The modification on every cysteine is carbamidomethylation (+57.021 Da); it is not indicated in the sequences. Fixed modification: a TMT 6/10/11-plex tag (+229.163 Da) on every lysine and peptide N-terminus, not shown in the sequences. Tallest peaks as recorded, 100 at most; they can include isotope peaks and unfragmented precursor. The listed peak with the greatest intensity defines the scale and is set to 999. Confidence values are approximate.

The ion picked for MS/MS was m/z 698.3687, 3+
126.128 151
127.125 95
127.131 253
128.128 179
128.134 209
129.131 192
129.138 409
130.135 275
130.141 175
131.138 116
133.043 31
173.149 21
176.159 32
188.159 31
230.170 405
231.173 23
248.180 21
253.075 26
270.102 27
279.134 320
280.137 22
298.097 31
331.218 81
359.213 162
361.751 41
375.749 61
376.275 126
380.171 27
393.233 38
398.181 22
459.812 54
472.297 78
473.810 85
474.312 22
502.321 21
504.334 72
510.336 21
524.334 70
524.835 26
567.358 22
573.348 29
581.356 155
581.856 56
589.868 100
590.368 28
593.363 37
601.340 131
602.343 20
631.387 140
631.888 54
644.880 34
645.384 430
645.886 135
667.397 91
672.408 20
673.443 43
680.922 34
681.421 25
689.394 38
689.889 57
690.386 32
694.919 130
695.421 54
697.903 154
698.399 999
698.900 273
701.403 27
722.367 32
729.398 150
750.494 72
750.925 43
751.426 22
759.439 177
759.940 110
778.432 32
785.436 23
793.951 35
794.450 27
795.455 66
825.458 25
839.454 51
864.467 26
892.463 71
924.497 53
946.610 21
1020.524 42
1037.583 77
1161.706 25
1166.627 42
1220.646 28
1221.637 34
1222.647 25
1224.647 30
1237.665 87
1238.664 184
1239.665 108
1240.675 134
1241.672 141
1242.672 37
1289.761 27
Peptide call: YKPVTNQVECHPY (confidence 99%)
Modifications: only the fixed ones | Chemical formula: C89[13C]8H147N21[15N]2O26S | Monoisotopic mass: 2092.0817 Da | Precursor mass error: +1.2 ppm | Bond coverage: 10 of 12 | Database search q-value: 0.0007 | Order not shown by the fragments: P3-V4, P12-Y13
Fragment ions:
- y2+, 279.13
- b1+, 393.23
- b2+, 750.49
- b2++, 375.75
- b4+, 946.61
- b4++, 473.81
- b5++, 524.33
- b6+, 1161.71
- b6++, 581.36
- b7+, 1289.76
- b7++, 645.38
- b8++, 694.92
- b9++, 759.44
- b10++, 839.45
- y3-H2O+, 398.18
- b9-NH3++, 750.93
- imm C(cam), 133.04
- whole tag, 230.17
- tag reporter, 126.13
- tag reporter, 127.13
- tag reporter, 127.13
- tag reporter, 128.13
- tag reporter, 128.13
- tag reporter, 129.13
- tag reporter, 129.14
- tag reporter, 130.14
- tag reporter, 130.14
- tag reporter, 131.14
- whole tag isotope, 231.17
- y2+ isotope, 280.14
- b4++ isotope, 474.31
- b5++ isotope, 524.84
- b6++ isotope, 581.86
- b7++ isotope, 645.89
- b8++ isotope, 695.42
- b9-NH3++ isotope, 751.43
- b9++ isotope, 759.94

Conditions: Sampled organism(s): Homo sapiens. Sample conditions: material: lung tissue; clinical group: never-smoker lung adenocarcinoma without EGFR or ALK alteration; extract: tryptic peptides, high-pH reversed-phase fraction, global proteome; fraction: 7. The proteins underwent trypsin digestion. Peptides were fragmented with HCD and the spectra were recorded on Q Exactive.